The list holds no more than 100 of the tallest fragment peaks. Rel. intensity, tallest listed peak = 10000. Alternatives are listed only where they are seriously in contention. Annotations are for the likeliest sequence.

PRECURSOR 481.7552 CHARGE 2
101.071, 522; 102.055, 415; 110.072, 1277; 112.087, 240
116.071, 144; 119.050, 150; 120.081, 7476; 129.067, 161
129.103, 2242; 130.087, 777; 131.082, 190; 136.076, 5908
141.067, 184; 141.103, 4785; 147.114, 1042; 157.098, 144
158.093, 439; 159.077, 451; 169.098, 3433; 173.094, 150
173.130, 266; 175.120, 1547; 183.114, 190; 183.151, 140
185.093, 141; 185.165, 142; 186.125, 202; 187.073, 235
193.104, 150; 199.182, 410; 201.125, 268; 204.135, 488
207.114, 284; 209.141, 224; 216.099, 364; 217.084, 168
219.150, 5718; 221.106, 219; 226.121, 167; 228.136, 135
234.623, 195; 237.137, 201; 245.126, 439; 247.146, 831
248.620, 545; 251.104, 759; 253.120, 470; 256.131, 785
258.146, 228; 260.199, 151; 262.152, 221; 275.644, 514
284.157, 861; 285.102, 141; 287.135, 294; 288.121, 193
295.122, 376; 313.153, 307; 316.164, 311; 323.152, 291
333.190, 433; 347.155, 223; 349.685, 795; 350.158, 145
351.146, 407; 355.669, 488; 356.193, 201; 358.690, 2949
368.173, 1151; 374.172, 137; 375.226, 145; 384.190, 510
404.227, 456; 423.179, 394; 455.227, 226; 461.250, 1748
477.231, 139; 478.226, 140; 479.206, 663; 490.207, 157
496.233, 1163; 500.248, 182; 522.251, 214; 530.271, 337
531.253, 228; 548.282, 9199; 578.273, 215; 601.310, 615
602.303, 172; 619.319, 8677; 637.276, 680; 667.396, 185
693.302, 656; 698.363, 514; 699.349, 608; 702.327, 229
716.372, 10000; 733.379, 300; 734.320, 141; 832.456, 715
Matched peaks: {"int. GA-CO": 101.07, "Imm-R-NH3": 112.09, "Imm-F": 120.08, "int. GA": 129.07, "int. AS-CO": 131.08, "int. AS-H2O": 141.07, "int. PA-CO": 141.10, "y1-NH3": 158.09, "int. AS": 159.08, "int. PA": 169.10, "y1": 175.12, "int. ASG": 216.10, "a2": 219.15, "y2-NH3": 245.13, "b2": 247.15, "int. PAS": 256.13, "y2": 262.15, "int. ASGA": 287.14, "int. PASG": 313.15, "y3-NH3": 316.16, "y3": 333.19, "y8-H2O^2": 349.69, "y8^2": 358.69, "int. PASGA": 384.19, "y4": 404.23, "int. PASGAA": 455.23, "y5": 461.25, "y6-H2O": 530.27, "y6-NH3": 531.25, "y6": 548.28, "y7-H2O": 601.31, "y7": 619.32, "y8-H2O": 698.36, "y8-NH3": 699.35, "y8": 716.37}
Top candidate: FVPASGAASR, probability 99%
Modifications: none
Monoisotopic mass: 961.4981 Da
Precursor error: -2.4 ppm
Backbone bonds with an ion: 8 of 9
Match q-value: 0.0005
Precursor neutral mass: 961.496 Da
Order not shown by the fragments: F1-V2

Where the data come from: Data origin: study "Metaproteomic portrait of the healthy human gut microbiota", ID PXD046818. Fecal samples from existing datasets; LC-MS/MS data-dependent label-free acquisition on Orbitrap instruments, no subcellular or offline peptide fractionation; preparation per original studies. Digestion: trypsin. The measurements used orbitrap as the mass spectrometer and HCD for fragmentation.